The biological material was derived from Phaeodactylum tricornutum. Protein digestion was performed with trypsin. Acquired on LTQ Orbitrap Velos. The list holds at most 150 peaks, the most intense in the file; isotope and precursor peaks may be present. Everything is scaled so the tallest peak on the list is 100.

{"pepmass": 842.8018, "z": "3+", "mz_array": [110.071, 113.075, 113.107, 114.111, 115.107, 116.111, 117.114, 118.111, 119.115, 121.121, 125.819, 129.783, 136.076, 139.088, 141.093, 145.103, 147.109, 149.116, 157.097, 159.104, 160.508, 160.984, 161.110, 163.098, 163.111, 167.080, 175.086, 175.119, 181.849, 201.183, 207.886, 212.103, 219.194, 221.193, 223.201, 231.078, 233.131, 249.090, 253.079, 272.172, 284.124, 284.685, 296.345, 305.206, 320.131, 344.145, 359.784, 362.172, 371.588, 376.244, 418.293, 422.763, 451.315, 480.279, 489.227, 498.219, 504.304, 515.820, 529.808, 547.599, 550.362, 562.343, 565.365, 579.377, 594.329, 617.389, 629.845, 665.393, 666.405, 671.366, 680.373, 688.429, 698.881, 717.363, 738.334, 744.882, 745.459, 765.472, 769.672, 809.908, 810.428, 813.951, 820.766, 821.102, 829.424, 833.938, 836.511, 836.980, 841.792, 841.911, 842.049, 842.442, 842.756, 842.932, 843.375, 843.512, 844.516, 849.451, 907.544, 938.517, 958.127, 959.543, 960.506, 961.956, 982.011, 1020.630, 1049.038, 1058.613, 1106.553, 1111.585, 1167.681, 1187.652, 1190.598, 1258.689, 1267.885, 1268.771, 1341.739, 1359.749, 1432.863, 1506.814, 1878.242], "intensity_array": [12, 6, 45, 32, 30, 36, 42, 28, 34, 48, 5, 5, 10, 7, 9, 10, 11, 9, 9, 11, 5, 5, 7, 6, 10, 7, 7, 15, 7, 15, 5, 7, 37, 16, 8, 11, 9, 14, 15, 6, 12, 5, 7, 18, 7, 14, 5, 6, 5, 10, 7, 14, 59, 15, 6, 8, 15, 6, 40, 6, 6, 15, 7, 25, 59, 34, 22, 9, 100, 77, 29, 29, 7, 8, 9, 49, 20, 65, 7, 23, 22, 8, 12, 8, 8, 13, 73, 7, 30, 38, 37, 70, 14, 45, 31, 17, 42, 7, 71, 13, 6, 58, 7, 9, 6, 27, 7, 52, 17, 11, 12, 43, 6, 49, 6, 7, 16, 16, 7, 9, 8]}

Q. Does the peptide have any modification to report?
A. Yes, namely an iTRAQ 8-plex tag on the N-terminus, oxidation on M12 and an iTRAQ 8-plex tag on K19.

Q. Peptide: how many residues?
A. A total of 19 residues.

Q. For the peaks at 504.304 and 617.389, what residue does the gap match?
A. The match is leucine or isoleucine (L/I): gap 113.085, residue mass 113.084.

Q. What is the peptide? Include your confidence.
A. (+304.21)-AQIAGVDVEATM(+15.99)LAAVSQK(+304.21) - almost certain

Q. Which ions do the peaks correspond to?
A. 113.107 reporter ion, 114.111 reporter ion, 115.107 reporter ion, 116.111 reporter ion, 117.114 reporter ion, 118.111 reporter ion, 119.115 reporter ion, 121.121 reporter ion, 157.097 GV internal, 231.078 TM(+15.99)-H2O internal, 249.090 TM(+15.99) internal, 344.145 DVE internal, 362.172 TM(+15.99)L internal, 376.244 b1, 451.315 y1, 504.304 b2, 562.343 y2-NH3, 579.377 y2, 617.389 b3, 666.405 y3, 688.429 b4, 745.459 b5, 765.472 y4, 836.511 y5, 844.516 b6, 907.544 y6, 959.543 b7, 1020.630 y7, 1058.613 b8, 1167.681 y8, 1187.652 b9, 1258.689 b10, 1341.739 b11-H2O, 1359.749 b11